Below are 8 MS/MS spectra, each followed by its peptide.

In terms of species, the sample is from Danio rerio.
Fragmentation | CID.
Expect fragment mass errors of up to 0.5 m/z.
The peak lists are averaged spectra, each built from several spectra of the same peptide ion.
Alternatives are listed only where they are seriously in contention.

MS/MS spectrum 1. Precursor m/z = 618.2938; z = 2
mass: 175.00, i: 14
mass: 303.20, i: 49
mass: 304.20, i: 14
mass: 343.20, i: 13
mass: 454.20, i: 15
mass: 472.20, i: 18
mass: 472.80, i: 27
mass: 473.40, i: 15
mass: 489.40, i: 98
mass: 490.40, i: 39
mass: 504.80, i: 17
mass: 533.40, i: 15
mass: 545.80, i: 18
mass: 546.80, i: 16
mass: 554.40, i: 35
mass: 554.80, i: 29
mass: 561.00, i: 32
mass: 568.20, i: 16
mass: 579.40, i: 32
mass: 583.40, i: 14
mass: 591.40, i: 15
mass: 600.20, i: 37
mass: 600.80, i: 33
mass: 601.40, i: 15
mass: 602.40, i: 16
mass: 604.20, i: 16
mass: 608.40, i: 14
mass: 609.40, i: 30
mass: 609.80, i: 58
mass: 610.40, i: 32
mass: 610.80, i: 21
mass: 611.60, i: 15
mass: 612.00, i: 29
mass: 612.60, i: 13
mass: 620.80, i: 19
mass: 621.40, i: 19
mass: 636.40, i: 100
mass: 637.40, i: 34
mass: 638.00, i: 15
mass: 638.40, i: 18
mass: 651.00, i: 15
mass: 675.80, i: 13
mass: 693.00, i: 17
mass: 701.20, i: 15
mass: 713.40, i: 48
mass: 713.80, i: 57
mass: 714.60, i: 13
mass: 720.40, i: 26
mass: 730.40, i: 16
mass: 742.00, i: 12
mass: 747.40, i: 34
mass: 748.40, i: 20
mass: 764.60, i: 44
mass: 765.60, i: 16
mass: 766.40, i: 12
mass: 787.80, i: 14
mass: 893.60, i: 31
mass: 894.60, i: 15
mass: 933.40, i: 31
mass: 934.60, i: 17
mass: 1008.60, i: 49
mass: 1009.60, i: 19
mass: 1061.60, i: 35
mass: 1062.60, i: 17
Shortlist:
#1 GAVDEQFWQR - secure, 99%
Modified residues: none
Assignments:
- 175.00: y1
- 303.20: y2
- 489.40: y3
- 636.40: y4
- 764.60: y5
- 893.60: y6
- 1008.60: y7
- 504.80: y7^2
- 554.40: y8^2
- 343.20: b4
- 472.20: b5
- 600.20: b6
- 747.40: b7
- 933.40: b8
- 1061.60: b9
- 454.20: b5-18
- 583.40: b6-17
- 730.40: b7-17
- 609.40: parent-18^2
- 490.40: y3 13C
- 637.40: y4 13C
- 748.40: b7 13C
- 765.60: y5 13C
- 894.60: y6 13C
- 934.60: b8 13C
- 1009.60: y7 13C
- 1062.60: b9 13C

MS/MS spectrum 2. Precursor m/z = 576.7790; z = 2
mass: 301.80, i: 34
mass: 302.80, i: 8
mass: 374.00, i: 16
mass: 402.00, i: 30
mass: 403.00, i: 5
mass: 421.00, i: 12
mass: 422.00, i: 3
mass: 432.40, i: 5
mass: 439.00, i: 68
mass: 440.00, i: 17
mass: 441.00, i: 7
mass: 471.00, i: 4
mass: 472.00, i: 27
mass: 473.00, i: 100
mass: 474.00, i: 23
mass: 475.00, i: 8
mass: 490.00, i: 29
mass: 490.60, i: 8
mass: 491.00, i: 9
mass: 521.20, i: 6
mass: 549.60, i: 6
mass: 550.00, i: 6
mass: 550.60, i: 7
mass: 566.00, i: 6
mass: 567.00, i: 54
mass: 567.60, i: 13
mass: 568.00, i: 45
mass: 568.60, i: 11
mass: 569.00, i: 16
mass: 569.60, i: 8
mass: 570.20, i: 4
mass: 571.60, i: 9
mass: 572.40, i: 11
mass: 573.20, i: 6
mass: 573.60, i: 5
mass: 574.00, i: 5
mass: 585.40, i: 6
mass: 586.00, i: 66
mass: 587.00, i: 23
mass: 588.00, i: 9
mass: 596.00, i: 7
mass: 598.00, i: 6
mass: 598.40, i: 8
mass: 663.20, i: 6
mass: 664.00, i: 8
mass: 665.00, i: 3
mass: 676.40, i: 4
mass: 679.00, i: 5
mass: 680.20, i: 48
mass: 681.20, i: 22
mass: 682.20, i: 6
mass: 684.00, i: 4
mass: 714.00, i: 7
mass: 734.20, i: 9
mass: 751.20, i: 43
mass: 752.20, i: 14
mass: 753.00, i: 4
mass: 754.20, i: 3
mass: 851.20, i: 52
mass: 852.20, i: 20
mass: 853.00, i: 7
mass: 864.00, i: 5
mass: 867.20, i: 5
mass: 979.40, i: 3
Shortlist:
#1 [Acetyl]-MDIAIQHPW - secure, 99%
Modified residues: acetylation on the N-terminus
Assignments:
- 301.80: y2
- 439.00: y3
- 567.00: y4
- 680.20: y5
- 751.20: y6
- 979.40: y8
- 490.00: y8^2
- 402.00: b3
- 473.00: b4
- 586.00: b5
- 851.20: b7
- 421.00: y3-18
- 550.00: y4-17
- 663.20: y5-17
- 734.20: y6-17
- 374.00: a3
- 567.60: parent-18^2
- 403.00: b3 13C
- 440.00: y3 13C
- 474.00: b4 13C
- 587.00: b5 13C
- 681.20: y5 13C
- 752.20: y6 13C
- 852.20: b7 13C

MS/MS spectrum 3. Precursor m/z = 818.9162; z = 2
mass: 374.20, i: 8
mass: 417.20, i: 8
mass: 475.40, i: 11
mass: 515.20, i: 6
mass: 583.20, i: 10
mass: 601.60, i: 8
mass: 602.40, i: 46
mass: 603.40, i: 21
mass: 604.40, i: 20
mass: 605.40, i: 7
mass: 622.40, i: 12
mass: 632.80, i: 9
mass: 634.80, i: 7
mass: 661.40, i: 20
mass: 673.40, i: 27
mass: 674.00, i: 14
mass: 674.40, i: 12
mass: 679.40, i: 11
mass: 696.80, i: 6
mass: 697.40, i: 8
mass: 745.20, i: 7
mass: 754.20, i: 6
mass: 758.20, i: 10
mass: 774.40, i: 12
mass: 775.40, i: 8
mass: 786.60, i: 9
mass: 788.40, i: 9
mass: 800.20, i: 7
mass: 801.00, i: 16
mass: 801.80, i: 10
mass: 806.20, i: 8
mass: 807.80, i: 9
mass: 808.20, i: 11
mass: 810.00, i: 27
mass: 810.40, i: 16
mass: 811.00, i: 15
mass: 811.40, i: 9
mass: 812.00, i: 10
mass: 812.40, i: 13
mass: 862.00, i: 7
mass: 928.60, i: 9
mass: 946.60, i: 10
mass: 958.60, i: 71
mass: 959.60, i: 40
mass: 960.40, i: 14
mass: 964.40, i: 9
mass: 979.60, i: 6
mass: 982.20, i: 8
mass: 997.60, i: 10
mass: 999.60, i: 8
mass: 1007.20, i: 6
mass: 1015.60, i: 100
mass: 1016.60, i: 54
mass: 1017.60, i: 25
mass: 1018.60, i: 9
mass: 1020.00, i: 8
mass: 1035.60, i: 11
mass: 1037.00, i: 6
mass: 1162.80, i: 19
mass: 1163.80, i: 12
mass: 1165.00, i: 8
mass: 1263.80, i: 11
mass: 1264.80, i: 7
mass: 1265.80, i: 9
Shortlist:
#1 LMETFGPSTAPASTVK - secure, 99%
Modified residues: none | Source protein: Zinc finger protein 346 (znf346, A2RV29)
Assignments:
- 602.40: y6
- 673.40: y7
- 774.40: y8
- 958.60: y10
- 1015.60: y11
- 1162.80: y12
- 1263.80: y13
- 374.20: b3
- 475.40: b4
- 622.40: b5
- 679.40: b6
- 964.40: b9
- 1035.60: b10
- 997.60: y11-18
- 661.40: b6-18
- 946.60: b9-18
- 810.00: parent-18^2
- 603.40: y6 13C
- 775.40: y8 13C
- 959.60: y10 13C
- 1016.60: y11 13C
- 1163.80: y12 13C
- 1264.80: y13 13C

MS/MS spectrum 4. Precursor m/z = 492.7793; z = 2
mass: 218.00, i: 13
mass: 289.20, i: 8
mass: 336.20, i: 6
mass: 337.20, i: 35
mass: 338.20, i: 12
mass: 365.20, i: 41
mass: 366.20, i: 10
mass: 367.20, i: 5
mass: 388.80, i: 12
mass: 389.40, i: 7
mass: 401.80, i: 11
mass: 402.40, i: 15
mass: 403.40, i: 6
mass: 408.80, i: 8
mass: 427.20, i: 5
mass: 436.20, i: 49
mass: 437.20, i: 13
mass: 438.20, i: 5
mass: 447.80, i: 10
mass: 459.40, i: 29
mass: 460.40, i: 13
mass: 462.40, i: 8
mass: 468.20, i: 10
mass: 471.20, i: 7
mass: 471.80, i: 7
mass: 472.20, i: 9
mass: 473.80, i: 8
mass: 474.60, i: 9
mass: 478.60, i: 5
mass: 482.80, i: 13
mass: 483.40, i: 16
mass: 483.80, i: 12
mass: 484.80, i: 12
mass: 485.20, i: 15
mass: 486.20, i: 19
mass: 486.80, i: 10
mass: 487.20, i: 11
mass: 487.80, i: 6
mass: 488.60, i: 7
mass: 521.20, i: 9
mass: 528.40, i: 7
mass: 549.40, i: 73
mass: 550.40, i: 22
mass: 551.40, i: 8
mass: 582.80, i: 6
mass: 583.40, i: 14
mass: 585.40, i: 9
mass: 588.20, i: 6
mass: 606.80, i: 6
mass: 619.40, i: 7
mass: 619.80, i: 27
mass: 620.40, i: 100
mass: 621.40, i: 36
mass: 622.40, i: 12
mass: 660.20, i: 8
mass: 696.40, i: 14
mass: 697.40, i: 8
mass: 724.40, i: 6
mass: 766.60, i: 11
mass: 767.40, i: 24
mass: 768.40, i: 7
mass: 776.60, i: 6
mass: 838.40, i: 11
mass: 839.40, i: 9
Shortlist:
#1 Q[Gln->pyro-Glu]PGVAFIAAK - secure, 99%
Modified residues: cyclisation to pyroglutamate on Q1
Assignments:
- 289.20: y3
- 402.40: y4
- 549.40: y5
- 620.40: y6
- 776.60: y8
- 388.80: y8^2
- 365.20: b4
- 436.20: b5
- 583.40: b6
- 696.40: b7
- 767.40: b8
- 838.40: b9
- 337.20: a4
- 366.20: b4 13C
- 437.20: b5 13C
- 550.40: y5 13C
- 621.40: y6 13C
- 697.40: b7 13C
- 768.40: b8 13C

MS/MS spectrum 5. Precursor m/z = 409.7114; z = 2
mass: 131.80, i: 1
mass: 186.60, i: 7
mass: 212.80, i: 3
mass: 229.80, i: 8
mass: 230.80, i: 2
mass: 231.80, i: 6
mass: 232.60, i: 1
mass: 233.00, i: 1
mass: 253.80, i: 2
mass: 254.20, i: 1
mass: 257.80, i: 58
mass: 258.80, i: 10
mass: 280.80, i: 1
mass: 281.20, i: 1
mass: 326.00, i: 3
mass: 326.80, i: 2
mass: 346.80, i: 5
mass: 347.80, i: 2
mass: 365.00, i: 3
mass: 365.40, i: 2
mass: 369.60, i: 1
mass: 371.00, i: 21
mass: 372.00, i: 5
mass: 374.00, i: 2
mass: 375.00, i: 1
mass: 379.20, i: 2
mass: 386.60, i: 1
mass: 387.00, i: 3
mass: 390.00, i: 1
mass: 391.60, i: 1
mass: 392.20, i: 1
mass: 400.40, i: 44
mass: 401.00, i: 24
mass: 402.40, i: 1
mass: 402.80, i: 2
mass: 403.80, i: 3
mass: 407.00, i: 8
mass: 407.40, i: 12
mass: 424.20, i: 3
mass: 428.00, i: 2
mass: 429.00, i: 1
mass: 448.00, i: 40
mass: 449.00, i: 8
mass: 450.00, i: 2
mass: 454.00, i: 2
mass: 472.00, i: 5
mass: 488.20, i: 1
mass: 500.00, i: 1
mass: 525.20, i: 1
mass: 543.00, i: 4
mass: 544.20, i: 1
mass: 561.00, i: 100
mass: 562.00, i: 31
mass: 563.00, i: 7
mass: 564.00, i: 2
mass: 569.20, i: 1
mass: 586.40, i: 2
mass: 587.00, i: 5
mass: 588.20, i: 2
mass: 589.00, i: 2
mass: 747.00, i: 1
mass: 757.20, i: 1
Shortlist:
#1 AWLTDGR - probable, 95%
Modified residues: none
Assignments:
- 231.80: y2
- 346.80: y3
- 448.00: y4
- 561.00: y5
- 257.80: b2
- 371.00: b3
- 472.00: b4
- 587.00: b5
- 543.00: y5-18
- 229.80: a2
- 400.40: parent-18^2
- 372.00: b3 13C
- 449.00: y4 13C
- 562.00: y5 13C

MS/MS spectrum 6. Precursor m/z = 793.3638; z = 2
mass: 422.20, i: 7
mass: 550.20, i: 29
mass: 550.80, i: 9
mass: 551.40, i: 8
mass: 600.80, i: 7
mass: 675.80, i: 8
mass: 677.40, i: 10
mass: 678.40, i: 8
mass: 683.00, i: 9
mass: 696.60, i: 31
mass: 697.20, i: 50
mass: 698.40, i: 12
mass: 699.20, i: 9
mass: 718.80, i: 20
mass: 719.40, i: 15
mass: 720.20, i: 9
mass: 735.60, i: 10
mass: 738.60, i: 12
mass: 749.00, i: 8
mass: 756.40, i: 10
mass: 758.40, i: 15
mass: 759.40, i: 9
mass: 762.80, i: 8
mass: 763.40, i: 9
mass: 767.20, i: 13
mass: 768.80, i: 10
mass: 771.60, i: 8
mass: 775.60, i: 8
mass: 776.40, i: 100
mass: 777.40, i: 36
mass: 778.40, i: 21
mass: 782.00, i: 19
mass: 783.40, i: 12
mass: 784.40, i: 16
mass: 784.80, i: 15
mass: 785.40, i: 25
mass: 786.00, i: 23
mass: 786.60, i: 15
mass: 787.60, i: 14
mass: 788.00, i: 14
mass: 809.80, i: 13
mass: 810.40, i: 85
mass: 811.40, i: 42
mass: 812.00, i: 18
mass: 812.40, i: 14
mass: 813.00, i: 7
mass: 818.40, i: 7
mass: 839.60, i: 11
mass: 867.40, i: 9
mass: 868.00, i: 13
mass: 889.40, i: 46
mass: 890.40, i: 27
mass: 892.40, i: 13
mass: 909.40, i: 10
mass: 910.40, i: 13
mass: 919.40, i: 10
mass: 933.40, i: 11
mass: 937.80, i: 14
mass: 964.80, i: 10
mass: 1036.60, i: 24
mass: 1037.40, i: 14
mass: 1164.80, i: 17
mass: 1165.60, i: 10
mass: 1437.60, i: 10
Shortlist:
#1 FEDGDLVLFQSNAM - probable, 90%
Modified residues: none
Assignments:
- 422.20: y4
- 550.20: y5
- 697.20: y6
- 810.40: y7
- 909.40: y8
- 677.40: b6
- 776.40: b7
- 889.40: b8
- 1036.60: b9
- 892.40: y8-17
- 758.40: b7-18
- 784.40: parent-18^2
- 759.40: b7-18 13C
- 777.40: b7 13C
- 811.40: y7 13C
- 890.40: b8 13C
- 1037.40: b9 13C

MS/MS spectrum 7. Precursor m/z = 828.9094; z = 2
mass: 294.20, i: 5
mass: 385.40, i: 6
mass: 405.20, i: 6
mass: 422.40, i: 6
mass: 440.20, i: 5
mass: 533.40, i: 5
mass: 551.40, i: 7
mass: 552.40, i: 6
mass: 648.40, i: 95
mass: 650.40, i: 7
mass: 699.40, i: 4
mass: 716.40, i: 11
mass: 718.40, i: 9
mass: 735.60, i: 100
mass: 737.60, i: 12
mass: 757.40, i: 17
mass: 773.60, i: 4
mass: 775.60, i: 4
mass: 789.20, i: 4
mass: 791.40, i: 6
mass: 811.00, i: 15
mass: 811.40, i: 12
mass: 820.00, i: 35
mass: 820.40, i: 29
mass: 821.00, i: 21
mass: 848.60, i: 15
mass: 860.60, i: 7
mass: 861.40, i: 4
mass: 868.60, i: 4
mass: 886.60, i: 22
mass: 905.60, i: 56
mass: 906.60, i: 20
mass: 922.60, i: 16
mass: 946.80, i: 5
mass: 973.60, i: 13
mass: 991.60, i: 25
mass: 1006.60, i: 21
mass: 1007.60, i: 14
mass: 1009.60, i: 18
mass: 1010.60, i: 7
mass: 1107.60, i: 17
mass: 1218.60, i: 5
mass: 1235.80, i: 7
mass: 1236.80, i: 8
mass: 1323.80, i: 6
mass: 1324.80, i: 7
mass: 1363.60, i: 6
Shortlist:
#1 FSVSETTGLSPEQFK - secure, 99%
Modified residues: none
Assignments:
- 294.20: y2
- 422.40: y3
- 551.40: y4
- 648.40: y5
- 735.60: y6
- 848.60: y7
- 905.60: y8
- 1006.60: y9
- 1107.60: y10
- 1236.80: y11
- 1323.80: y12
- 922.60: b9
- 1009.60: b10
- 1235.80: b12
- 1363.60: b13
- 533.40: y4-18
- 718.40: y6-17
- 791.40: b8-18
- 991.60: b10-18
- 820.00: parent-18^2
- 906.60: y8 13C
- 1007.60: y9 13C
- 1010.60: b10 13C

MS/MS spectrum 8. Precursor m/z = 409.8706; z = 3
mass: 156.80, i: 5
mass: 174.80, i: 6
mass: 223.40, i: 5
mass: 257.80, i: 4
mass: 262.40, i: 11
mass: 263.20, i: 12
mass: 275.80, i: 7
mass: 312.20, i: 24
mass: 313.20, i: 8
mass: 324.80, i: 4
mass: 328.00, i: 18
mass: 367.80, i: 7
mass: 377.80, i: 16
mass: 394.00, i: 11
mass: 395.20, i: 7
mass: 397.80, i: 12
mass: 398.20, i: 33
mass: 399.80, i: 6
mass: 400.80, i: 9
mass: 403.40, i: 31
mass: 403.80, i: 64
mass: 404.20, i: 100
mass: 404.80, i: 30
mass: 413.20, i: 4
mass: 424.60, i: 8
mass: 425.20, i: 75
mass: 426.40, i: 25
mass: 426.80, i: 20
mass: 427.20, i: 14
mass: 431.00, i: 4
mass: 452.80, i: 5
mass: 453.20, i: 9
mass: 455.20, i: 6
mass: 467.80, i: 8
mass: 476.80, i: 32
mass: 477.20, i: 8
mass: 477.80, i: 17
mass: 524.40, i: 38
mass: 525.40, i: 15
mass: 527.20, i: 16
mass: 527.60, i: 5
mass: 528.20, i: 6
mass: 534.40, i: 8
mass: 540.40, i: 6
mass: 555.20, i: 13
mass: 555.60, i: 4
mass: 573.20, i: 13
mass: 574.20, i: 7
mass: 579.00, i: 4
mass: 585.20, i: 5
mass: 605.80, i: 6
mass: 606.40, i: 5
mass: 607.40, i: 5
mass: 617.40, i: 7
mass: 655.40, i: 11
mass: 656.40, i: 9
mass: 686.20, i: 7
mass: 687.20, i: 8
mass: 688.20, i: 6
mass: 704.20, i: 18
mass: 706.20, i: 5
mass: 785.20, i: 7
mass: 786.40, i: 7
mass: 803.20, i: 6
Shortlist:
#1 C[Carbamidomethyl]DTPVMVLHR - secure, 99%
Modified residues: carbamidomethylation on C1
Assignments:
- 312.20: y2
- 425.20: y3
- 524.40: y4
- 655.40: y5
- 377.80: y6^2
- 476.80: y8^2
- 534.40: y9^2
- 573.20: b5
- 704.20: b6
- 527.20: b9^2
- 467.80: y8-18^2
- 555.20: b5-18
- 404.20: parent-18^3
- 525.40: y4 13C